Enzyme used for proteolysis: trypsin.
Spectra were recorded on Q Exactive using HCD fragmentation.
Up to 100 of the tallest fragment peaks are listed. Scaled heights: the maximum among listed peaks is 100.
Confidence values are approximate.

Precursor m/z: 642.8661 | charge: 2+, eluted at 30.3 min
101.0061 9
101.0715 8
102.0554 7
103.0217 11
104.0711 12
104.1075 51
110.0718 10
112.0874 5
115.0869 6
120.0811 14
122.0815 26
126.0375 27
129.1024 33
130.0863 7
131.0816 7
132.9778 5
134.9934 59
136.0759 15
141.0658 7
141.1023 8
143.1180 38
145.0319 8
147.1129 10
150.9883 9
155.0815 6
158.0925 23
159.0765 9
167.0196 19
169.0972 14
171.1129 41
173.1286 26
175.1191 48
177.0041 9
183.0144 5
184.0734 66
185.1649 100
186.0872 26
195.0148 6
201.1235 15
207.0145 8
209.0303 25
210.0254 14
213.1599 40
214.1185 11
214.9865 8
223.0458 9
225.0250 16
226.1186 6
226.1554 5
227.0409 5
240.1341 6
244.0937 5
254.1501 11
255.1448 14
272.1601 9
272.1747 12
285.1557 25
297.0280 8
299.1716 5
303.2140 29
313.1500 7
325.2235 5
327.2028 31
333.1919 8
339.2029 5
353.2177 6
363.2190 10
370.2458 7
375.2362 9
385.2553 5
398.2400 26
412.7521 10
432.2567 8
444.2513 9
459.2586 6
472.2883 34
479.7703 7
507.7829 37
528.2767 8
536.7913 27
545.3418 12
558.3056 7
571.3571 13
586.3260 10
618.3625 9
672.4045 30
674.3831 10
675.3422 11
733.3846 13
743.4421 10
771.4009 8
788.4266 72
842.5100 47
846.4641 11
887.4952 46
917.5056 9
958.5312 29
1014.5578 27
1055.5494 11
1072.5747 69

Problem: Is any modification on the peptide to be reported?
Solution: No, there is none to report.

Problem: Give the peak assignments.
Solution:
ion	m/z
y1	175.1191
y2	303.2140
y3	432.2567
y4	545.3418
y5	674.3831
y6	788.4266
y7	887.4952
y7++	444.2513
y8	958.5312
y8++	479.7703
y9	1072.5747
y9++	536.7913
y10++	586.3260
b2	213.1599
b3	327.2028
b4	398.2400
y1-NH3	158.0925
y6-NH3	771.4009
y9-NH3	1055.5494
y9-NH3++	528.2767
a2	185.1649
a4	370.2458
internal-VNA	285.1557
imm E	102.0554
imm R-NH3	112.0874

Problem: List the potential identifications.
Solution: LVNAVNEIEKR
Certainty: high, 99%
Also possible: none

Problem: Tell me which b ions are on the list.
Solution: b2, b3 and b4.